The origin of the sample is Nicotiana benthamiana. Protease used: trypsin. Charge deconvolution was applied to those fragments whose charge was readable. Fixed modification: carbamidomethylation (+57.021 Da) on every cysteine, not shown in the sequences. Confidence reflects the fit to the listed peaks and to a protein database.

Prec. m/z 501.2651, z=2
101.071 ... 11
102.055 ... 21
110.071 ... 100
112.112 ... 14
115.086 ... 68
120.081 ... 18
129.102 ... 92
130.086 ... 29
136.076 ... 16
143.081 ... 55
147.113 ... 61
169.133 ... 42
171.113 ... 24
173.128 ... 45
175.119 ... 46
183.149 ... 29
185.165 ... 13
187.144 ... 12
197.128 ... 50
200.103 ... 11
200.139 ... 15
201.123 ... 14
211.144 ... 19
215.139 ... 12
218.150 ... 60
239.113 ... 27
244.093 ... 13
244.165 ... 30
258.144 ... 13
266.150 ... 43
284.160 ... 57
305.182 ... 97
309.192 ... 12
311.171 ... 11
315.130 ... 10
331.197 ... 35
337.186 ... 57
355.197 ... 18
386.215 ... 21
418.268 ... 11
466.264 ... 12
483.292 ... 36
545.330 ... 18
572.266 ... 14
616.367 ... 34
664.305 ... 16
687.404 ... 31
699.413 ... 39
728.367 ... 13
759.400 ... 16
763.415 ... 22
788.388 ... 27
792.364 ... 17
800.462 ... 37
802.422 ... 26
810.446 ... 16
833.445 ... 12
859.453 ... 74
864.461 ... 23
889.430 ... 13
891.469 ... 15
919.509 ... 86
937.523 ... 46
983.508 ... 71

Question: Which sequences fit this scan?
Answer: AAGDAAAEVVK
How sure: 0.99
Alternative assignments: -

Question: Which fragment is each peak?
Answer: imm(E) = 102.06 | a2 = 115.09 | y1-H2O = 129.10 | y1-NH3 = 130.09 | b2 = 143.08 | y1 = 147.11 | b3 = 200.10 | AGD internal = 244.09 | b4 = 315.13 | y5 = 545.33 | y6 = 616.37 | y7 = 687.40 | y9 = 859.45

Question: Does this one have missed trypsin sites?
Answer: Count: 0.

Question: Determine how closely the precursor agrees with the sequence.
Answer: Compared with the calculated m/z (501.2667), the error amounts to -3.3 ppm.